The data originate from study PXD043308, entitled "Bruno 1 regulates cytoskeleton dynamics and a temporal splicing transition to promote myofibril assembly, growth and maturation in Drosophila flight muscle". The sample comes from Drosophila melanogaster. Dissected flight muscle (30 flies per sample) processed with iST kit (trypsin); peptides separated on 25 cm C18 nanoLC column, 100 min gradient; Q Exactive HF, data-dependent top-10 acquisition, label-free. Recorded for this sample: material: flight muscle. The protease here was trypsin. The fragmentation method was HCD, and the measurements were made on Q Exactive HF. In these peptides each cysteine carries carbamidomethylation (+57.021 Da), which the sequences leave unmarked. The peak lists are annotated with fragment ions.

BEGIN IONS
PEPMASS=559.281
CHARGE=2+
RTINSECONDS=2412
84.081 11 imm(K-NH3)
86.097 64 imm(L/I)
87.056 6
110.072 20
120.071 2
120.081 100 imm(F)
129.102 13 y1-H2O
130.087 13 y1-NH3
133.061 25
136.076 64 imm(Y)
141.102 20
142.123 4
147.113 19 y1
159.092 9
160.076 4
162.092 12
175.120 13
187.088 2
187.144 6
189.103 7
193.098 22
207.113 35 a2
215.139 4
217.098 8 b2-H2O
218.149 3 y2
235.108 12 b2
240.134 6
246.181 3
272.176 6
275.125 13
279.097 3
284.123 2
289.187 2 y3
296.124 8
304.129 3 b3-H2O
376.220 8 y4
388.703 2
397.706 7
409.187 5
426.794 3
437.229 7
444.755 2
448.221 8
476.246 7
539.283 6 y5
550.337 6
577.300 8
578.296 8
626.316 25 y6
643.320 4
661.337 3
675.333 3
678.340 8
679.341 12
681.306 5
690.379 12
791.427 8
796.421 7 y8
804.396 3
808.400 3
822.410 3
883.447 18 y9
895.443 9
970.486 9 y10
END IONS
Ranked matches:
#1 FSSGISYSAAK: high
Modifications: none
Elemental formula: C50H76N12O17
Bonds covered: 9 of 10
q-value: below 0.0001
Protein: Large ribosomal subunit protein uL1m (mRpL1, Q9VHT5)
Position in protein: 243-253
Precursor neutral mass: 1116.547 Da
Order not fixed by the main ion series: G4-I5